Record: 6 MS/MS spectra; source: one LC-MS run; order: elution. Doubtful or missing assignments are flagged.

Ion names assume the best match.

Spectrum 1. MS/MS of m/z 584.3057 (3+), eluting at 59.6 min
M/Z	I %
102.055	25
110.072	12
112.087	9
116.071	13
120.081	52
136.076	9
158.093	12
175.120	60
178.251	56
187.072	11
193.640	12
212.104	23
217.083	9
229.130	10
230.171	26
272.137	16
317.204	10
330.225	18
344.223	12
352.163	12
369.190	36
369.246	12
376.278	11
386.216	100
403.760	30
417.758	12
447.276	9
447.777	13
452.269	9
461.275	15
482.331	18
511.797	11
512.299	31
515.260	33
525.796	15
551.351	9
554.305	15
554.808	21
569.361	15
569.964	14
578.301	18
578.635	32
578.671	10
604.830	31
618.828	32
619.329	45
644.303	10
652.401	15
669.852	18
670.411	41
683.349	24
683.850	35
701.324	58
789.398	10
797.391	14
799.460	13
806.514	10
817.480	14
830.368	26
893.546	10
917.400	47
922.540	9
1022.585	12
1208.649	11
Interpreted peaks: 386.216 y3 | 175.120 y1 | 701.324 y6 | 120.081 immonium F | 917.400 y8 | 619.329 b9²⁺ isotope | 670.411 b4-NH3 | 369.190 y3-NH3 | 683.850 b10²⁺ isotope | 515.260 y4 | 618.828 b9²⁺ | 578.635 parent-NH3³⁺ | 830.368 y7 | 230.171 cleaved tag | 102.055 immonium E | 683.349 b10²⁺ | 212.104 PN internal | 578.301 parent-H2O³⁺ | 482.331 b2-NH3 | 272.137 y2-NH3 | 461.275 b6²⁺ | 525.796 b7²⁺ | 569.361 b3-NH3 | 554.305 b8²⁺ | 817.480 b5-NH3 | 158.093 y1-NH3 | 417.758 b5²⁺ | 193.640 b1²⁺ | 344.223 b4²⁺ | 187.072 EG internal | 644.303 y5 | 112.087 immonium R-NH3 | 452.269 b6-H2O²⁺ | 217.083 SE internal
Best match: (+229.16)-RISTFSEGEEPNR (secure)
Mass error: +5.9 ppm
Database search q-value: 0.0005
Measured neutral mass: 1749.895 Da

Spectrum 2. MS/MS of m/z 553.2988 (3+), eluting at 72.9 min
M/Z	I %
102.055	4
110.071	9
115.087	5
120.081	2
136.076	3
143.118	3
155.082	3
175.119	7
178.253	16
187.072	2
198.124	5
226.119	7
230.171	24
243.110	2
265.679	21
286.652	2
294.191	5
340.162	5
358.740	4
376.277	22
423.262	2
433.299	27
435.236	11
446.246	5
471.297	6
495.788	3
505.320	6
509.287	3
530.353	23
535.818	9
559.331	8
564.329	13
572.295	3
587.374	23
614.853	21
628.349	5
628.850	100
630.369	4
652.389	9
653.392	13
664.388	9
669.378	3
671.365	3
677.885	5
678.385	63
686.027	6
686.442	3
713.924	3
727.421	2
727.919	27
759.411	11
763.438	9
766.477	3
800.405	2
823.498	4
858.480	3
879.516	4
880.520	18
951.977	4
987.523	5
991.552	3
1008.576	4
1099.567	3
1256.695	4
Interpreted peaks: 230.171 cleaved tag | 759.411 b5 | 435.236 y3 | 110.071 immonium H | 559.331 b3 | 175.119 y1 | 987.523 b7 | 446.246 b2 | 630.369 b4 | 102.055 immonium E | 572.295 y4 | 858.480 b6 | 136.076 immonium Y | 671.365 y5 | 1099.567 y9 | 800.405 y6 | 286.652 y4²⁺
Best match: (+229.16)-SELAEVEVHPYR (probable)
Mass error: +4.3 ppm
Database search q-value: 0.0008
Measured neutral mass: 1656.875 Da

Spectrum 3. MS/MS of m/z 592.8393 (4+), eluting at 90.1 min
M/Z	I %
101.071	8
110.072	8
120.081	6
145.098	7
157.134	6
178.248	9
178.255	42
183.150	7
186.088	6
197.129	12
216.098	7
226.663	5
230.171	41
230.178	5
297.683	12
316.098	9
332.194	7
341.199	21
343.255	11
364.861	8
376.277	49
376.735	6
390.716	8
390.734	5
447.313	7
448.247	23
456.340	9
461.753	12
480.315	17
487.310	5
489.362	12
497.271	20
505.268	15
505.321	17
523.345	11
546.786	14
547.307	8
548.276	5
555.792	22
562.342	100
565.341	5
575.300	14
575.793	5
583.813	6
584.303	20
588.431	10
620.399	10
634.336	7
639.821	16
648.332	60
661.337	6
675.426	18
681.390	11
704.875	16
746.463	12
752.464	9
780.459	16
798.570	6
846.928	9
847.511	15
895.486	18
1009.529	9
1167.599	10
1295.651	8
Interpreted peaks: 562.342 y3 | 648.332 b10²⁺ | 376.277 y1 | 230.171 cleaved tag | 448.247 b6²⁺ | 555.792 b8²⁺ | 341.199 b4²⁺ | 584.303 b9²⁺ | 675.426 y4 | 895.486 b6 | 505.321 y2 | 480.315 b2 | 704.875 b11²⁺ | 639.821 b10-NH3²⁺ | 780.459 b5 | 505.268 b7²⁺ | 847.511 y6 | 575.300 b9-H2O²⁺ | 546.786 b8-H2O²⁺ | 746.463 y5 | 297.683 b3²⁺ | 681.390 b4 | 343.255 b1 | 1167.599 b9 | 1009.529 b7 | 752.464 a5 | 110.072 immonium H | 101.071 immonium Q | 1295.651 b10 | 216.098 NT internal | 332.194 b4-H2O²⁺ | 186.088 GQ internal | 575.793 b9-NH3²⁺ | 390.734 b5²⁺ | 487.310 y2-H2O
Best match: (+229.16)-IHNSVDNTGQIITALGEK(+229.16) (secure)
Mass error: +4.9 ppm
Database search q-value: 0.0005
Measured neutral mass: 2367.328 Da

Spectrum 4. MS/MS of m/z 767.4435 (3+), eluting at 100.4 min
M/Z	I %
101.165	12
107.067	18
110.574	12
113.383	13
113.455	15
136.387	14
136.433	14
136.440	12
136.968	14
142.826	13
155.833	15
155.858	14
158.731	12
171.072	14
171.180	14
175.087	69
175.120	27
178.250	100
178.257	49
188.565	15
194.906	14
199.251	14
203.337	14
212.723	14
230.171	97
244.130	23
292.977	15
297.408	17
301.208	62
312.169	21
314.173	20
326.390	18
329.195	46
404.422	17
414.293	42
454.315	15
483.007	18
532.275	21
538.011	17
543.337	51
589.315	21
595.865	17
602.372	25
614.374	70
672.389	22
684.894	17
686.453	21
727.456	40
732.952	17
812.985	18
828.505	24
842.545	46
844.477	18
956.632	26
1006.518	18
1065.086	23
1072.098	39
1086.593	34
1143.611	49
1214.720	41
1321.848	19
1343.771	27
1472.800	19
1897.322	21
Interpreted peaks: 230.171 cleaved tag | 614.374 b4 | 301.208 b1 | 543.337 b3 | 1143.611 b9 | 842.545 y6 | 329.195 y3 | 414.293 b2 | 1214.720 y9 | 727.456 b5 | 1086.593 b8 | 175.120 y1 | 1343.771 y10 | 828.505 b6 | 672.389 y10²⁺ | 312.169 y3-NH3 | 686.453 y4 | 314.173 IEA internal | 1472.800 y11
Best match: (+229.16)-AIEALTEEGW(+15.99)LGVK(+229.16)PGR (favoured)
Measured neutral mass: 2299.309 Da

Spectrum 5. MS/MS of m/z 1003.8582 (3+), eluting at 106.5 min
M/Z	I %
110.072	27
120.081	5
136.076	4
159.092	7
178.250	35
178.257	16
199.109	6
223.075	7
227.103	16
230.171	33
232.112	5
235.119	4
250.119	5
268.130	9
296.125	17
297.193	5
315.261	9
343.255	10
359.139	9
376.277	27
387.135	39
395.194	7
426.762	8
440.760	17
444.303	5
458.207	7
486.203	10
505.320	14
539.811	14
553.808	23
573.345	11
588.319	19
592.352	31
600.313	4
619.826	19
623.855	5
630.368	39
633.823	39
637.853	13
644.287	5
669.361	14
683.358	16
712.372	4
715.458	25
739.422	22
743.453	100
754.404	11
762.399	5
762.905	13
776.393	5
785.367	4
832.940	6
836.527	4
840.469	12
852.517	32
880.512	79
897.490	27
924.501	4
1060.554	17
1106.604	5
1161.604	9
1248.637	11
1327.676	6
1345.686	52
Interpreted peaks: 743.453 b5 | 880.512 b6 | 1345.686 y10 | 633.823 b9²⁺ | 387.135 PEC(+57.02) internal | 630.368 b4 | 230.171 cleaved tag | 852.517 a6 | 592.352 y3 | 110.072 immonium H | 897.490 y6 | 376.277 y1 | 715.458 a5 | 553.808 b8²⁺ | 739.422 y4 | 440.760 b6²⁺ | 1060.554 y7 | 683.358 b10²⁺ | 227.103 PE internal | 505.320 y2 | 840.469 y5 | 1248.637 y9 | 573.345 b3 | 486.203 PEC(+57.02)V internal | 343.255 b1 | 1161.604 y8 | 315.261 a1 | 159.092 immonium W | 832.940 b12²⁺ | 1327.676 y10-H2O | 199.109 PE-CO internal | 1106.604 b8 | 120.081 immonium F | 444.303 b2 | 776.393 b11²⁺ | 785.367 PEC(+57.02)VWL internal | 136.076 immonium Y | 235.119 HP internal
Best match: (+229.16)-ITEGLHPEC(+57.02)VWLPSTYGTFSEK(+229.16) (secure)
Mass error: +5.6 ppm
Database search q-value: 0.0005
Measured neutral mass: 3008.553 Da

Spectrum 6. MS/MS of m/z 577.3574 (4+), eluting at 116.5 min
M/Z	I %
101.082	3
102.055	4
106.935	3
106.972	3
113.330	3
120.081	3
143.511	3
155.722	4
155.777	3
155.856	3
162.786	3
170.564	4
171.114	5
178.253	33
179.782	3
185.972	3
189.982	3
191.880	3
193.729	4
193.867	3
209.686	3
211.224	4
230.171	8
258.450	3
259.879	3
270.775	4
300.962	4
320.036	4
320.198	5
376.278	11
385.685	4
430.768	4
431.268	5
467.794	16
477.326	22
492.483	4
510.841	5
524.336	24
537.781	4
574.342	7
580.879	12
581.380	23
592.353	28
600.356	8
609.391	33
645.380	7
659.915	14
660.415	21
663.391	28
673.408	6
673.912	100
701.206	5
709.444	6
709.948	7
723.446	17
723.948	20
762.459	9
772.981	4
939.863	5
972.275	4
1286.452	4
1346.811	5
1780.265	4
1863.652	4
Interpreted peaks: 673.912 b8²⁺ | 609.391 b7²⁺ | 663.391 y4 | 592.353 y3 | 524.336 b5²⁺ | 477.326 y2 | 723.948 b9²⁺ isotope | 723.446 b9²⁺ | 467.794 b4²⁺ | 580.879 b6²⁺ | 376.278 y1 | 762.459 y5 | 230.171 cleaved tag | 574.342 y3-H2O | 645.380 y4-H2O | 431.268 y6²⁺ | 171.114 LG internal | 1346.811 b8 | 772.981 b10²⁺ | 102.055 immonium E | 120.081 immonium F
Best match: (+229.16)-K(+229.16)FAELLGEVVVADTK(+229.16) (secure)
Mass error: +6.0 ppm
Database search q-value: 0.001
Measured neutral mass: 2305.400 Da

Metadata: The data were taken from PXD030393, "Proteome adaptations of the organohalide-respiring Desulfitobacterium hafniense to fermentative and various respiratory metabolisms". Sampled organism(s): Desulfitobacterium hafniense DCB-2. Conditions of this sample: strain: DCB-2; material: cells; extract: OFF-Gel peptide fraction; fraction: 03. The proteins were cleaved with trypsin. The peptide ions were fragmented by HCD; the mass spectrometer was Orbitrap Fusion Lumos.